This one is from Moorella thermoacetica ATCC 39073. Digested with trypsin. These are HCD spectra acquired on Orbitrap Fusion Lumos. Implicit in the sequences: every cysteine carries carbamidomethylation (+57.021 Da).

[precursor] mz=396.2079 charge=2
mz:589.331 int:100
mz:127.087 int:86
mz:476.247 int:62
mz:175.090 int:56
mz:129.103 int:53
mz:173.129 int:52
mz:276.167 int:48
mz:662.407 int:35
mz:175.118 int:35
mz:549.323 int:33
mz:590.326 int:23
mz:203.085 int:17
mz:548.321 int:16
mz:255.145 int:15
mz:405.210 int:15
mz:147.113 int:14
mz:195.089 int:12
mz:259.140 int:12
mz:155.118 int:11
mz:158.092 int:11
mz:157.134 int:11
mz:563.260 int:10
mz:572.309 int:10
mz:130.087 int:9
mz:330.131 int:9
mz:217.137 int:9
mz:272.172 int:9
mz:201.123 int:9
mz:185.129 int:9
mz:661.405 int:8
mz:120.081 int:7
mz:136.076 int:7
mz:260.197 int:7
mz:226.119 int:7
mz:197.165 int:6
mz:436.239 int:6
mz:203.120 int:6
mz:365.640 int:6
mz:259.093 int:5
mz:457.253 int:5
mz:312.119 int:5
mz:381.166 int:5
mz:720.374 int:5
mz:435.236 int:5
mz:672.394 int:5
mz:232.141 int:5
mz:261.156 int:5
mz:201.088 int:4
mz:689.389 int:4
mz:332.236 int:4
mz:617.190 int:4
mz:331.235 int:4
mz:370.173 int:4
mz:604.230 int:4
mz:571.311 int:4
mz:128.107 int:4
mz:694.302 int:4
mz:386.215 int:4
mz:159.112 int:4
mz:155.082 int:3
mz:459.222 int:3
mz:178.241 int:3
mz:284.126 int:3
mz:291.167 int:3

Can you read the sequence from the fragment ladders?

Precursor neutral mass is 790.401 Da (m/z 396.2079, charge state 2+).

y fragments, read from the C-terminus, starting with one water and one proton (19.018):
y1 175.118: +156.100 = R
y2 276.167: +101.049 = T
y3 405.210: +129.043 = E
y4 476.247: +71.037 = A
y5 589.331: +113.084 = L/I
y6 720.374: +131.043 = M
Last y ion to whole peptide (MH+): 71.03 = A

The peptide AMLAETR is the match, with a theoretical mass of 790.401 Da. Note that the steps do not separate L from I.

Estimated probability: 0.99
Marked peaks:
- y1+ +R, 175.118
- y2+ +T, 276.167
- y3+ +E, 405.210
- y4+ +A, 476.247
- y5+ +L, 589.331
- y6+ +M, 720.374
- b2+ +AM, 203.085
- y1-NH3+, 158.092
- y2-NH3+, 259.140
- y4-NH3+, 459.222
- y5-NH3+, 572.309
- a2+, 175.090